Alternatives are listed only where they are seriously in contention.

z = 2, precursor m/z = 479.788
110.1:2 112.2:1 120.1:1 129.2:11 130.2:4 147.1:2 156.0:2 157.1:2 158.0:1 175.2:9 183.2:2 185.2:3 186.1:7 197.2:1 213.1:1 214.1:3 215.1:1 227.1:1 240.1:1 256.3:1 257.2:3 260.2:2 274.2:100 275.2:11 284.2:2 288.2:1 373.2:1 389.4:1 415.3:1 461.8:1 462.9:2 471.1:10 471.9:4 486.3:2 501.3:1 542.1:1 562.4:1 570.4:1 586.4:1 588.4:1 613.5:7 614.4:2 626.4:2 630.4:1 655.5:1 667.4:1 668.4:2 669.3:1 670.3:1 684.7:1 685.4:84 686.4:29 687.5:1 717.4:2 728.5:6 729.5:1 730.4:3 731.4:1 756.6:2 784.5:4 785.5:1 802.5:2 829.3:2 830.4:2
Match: QTLDKVVR
Estimated probability: 90%
PTMs: none
Source protein: Phosphorylase b kinase regulatory subunit beta (PHKB, Q93100)
Protein's organism: Homo sapiens
Termini: one end was not made by the enzyme
Stretches of unproven order: Q1-V6
Assignments: 175.2 [y1+] | 257.2 [y2-NH3+] | 274.2 [y2+] | 471.1 [p-H2O++] | 668.4 [b6-NH3+] | 669.3 [b6-NH3+ 13C] | 685.4 [b6+] | 686.4 [b6+ 13C] | 756.6 [a7+] | 784.5 [b7+] | 785.5 [b7+ 13C]

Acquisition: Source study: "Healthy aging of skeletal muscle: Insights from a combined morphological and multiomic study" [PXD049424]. The sample originates from Homo sapiens. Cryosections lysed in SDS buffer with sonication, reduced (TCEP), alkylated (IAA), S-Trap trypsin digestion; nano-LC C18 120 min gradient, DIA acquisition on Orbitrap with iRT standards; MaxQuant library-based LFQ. Sample conditions: material: skeletal muscle biopsy; clinical group: healthy (no neuromuscular disorder); extract: whole tissue protein lysate, tryptic digest. Peptides were generated by digestion with trypsin. Instrument: Orbitrap Fusion Lumos (fragmentation by HCD). MS2 resolution: low (0.5 m/z tolerance).